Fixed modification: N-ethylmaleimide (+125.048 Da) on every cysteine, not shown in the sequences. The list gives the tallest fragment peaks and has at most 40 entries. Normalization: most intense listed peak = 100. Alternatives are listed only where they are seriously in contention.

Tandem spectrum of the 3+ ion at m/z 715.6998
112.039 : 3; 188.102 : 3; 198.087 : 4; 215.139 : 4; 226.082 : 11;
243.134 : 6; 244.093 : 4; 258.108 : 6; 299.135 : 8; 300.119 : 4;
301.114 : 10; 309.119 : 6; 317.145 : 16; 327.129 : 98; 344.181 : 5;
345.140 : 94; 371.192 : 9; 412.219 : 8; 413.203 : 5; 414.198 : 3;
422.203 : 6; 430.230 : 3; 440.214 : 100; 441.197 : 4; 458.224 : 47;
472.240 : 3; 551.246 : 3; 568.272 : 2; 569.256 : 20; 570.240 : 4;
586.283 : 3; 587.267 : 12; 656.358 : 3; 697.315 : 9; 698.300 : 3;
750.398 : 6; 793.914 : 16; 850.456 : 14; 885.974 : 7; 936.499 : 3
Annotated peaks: 656.358: y(12) 2+ | 750.398: y(14) 2+ | 793.914: y(15) 2+ | 850.456: y(16) 2+ | 885.974: y(17) 2+ | 936.499: y(18) 2+
Likeliest peptide: DASTALSSTPTSLSSAVTHRR [very likely]
PTMs: none; Formula: C87H149N29O34; Theoretical neutral mass: 2144.0822 Da; Error: -2.1 ppm; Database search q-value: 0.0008; Residues whose order the peaks leave open: D1-S3, S8-T9, P10-R21

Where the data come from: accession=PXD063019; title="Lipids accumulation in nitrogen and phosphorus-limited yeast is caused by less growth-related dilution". Species in the dataset: Yarrowia lipolytica and Rhodotorula toruloides. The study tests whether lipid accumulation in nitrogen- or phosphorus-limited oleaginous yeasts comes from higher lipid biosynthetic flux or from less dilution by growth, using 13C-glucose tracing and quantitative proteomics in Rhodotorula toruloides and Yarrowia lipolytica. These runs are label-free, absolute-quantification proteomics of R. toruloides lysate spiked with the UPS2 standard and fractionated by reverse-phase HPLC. Conditions of this sample: strain: IFO0880; material: cells; method: label-free data-dependent acquisition, Orbitrap Fusion Lumos. Digestion protease: trypsin. MS/MS fragmentation: HCD.